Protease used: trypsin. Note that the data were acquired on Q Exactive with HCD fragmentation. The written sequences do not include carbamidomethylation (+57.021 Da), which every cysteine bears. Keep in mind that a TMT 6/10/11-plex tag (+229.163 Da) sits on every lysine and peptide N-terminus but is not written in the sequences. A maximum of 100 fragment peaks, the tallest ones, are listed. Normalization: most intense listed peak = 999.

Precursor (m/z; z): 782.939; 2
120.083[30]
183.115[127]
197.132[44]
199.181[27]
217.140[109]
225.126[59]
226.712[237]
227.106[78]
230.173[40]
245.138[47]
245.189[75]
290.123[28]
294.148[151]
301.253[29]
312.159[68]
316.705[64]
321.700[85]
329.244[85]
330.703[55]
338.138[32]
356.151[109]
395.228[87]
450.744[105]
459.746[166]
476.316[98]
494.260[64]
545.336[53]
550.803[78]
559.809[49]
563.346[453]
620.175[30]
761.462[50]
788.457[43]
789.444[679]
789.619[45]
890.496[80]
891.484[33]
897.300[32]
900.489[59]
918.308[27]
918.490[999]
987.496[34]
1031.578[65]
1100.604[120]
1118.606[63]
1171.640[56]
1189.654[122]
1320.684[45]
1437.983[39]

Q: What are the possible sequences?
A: VFSPEEISAMIL (99%)

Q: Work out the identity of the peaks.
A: 120.083 (immonium F) | 217.140 (internal-MI-CO) | 227.106 (internal-PE) | 230.173 (tag ion) | 245.138 (internal-MI) | 245.189 (y(2)) | 290.123 (internal-SAM) | 301.253 (a(1)) | 329.244 (b(1)) | 338.138 (internal-PEE-H2O) | 356.151 (internal-PEE) | 476.316 (b(2)) | 545.336 (b(3)-H2O) | 563.346 (b(3)) | 789.444 (b(5)) | 890.496 (a(6)) | 900.489 (b(6)-H2O) | 918.490 (b(6)) | 1031.578 (b(7)) | 1100.604 (b(8)-H2O) | 1118.606 (b(8)) | 1171.640 (b(9)-H2O) | 1189.654 (b(9)) | 1320.684 (b(10))

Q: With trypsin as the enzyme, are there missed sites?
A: Missed cleavages: none.